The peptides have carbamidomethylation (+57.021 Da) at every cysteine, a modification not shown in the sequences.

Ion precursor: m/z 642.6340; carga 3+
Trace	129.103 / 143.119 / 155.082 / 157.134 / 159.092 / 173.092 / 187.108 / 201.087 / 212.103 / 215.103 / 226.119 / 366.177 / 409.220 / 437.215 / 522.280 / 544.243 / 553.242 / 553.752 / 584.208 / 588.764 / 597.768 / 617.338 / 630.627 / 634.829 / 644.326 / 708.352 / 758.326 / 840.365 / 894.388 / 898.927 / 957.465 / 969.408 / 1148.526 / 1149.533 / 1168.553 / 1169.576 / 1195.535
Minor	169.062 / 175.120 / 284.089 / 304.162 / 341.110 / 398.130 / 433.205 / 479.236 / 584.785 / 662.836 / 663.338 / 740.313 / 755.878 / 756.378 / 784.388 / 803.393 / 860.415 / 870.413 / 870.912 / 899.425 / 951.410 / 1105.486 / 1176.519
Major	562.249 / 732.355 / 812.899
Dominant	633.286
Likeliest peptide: EGDGGWRPGGPGAVAEEER
Match probability: 0.99
Next best: none in contention
Intensity explained: 89% | Stretches of unproven order: P8-G10
Ion assignments:
155.082 internal PG
159.092 Imm-W
169.062 b2-H2O
173.092 internal AE-CO
175.120 y1
201.087 internal AE
212.103 internal PGG
226.119 internal PGA
284.089 b3-H2O
304.162 y2
341.110 b4-H2O
366.177 internal PGGPG
398.130 b5-H2O
433.205 y3
437.215 internal PGGPGA
479.236 y9^2
544.243 y4-H2O
553.242 b12-H2O^2
562.249 y4
584.208 b6-H2O
584.785 y12^2
588.764 b13-H2O^2
597.768 b13^2
633.286 y5
662.836 y13^2
663.338 y13^2 13C
732.355 y6
740.313 b7-H2O
755.878 y14^2
756.378 y14^2 13C
758.326 b7
784.388 y15^2
803.393 y7
812.899 y16^2
860.415 y8
870.413 y17^2
870.912 y17^2 13C
894.388 b9-H2O
898.927 y18^2
899.425 y18^2 13C
951.410 b10-H2O
957.465 y9
1105.486 b12-H2O
1168.553 y12
1176.519 b13-H2O

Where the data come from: The sample under study is from Homo sapiens. Acquired with HCD fragmentation.